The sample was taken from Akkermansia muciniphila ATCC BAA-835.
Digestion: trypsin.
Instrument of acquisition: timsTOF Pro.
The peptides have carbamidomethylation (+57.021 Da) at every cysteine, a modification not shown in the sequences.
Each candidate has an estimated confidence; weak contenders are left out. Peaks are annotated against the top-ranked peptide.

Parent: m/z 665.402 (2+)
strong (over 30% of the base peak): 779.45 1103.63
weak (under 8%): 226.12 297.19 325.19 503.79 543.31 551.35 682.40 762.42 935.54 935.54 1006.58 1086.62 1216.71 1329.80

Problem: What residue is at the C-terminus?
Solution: Residue: arginine (R).

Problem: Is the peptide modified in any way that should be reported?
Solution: No, nothing to report.

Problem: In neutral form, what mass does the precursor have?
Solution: Neutral mass = 2 × (m/z − 1.00728) = 1328.789 Da.

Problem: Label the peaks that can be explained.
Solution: y6 = 682.40, y7 = 779.45, y9 = 935.54, y10 = 1006.58, y10++ = 503.79, y11 = 1103.63, y12 = 1216.71, b6 = 551.35, y7-NH3 = 762.42, y11-H2O++ = 543.31, parent = 1329.80, internal PAG = 226.12, internal PAGV = 325.19

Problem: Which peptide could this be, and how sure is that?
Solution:
* LIPAGVPHSVIAR (confidence 0.99)

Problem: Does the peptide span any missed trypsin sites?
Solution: None were missed.

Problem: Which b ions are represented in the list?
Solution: b6.